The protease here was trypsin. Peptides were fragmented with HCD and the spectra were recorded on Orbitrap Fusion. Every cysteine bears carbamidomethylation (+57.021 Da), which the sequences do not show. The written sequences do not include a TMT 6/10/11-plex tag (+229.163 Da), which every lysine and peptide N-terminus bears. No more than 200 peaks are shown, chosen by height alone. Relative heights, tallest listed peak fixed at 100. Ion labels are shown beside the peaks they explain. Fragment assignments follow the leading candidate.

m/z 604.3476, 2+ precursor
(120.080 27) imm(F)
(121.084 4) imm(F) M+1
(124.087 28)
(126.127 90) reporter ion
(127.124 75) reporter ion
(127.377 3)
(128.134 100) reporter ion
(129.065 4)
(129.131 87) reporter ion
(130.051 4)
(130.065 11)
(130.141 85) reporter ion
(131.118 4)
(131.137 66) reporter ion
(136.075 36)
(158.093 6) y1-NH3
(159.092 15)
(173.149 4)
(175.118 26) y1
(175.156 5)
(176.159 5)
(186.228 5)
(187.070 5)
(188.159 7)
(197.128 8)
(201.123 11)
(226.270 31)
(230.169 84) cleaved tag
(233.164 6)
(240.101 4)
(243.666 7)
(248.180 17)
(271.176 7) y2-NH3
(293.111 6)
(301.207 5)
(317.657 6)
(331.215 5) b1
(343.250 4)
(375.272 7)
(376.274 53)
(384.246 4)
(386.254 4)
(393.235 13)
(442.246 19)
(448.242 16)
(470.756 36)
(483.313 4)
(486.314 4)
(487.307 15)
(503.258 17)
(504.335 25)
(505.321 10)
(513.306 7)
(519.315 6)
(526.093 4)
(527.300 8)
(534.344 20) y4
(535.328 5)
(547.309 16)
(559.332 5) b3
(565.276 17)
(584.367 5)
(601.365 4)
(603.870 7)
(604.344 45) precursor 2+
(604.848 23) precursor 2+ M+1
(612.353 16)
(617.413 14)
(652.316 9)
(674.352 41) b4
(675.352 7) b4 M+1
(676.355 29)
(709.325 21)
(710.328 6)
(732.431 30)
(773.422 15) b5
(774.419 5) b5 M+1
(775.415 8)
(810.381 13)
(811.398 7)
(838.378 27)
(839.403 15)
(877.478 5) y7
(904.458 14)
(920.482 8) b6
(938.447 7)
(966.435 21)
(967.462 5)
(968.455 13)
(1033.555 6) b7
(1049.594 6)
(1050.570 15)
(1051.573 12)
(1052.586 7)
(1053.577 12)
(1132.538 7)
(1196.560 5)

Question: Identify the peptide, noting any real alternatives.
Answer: TVEDVFLR
Match confidence: 0.95

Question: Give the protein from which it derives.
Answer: Small ribosomal subunit protein uS3m (MRPS24, Q96EL2), residues 86 to 93.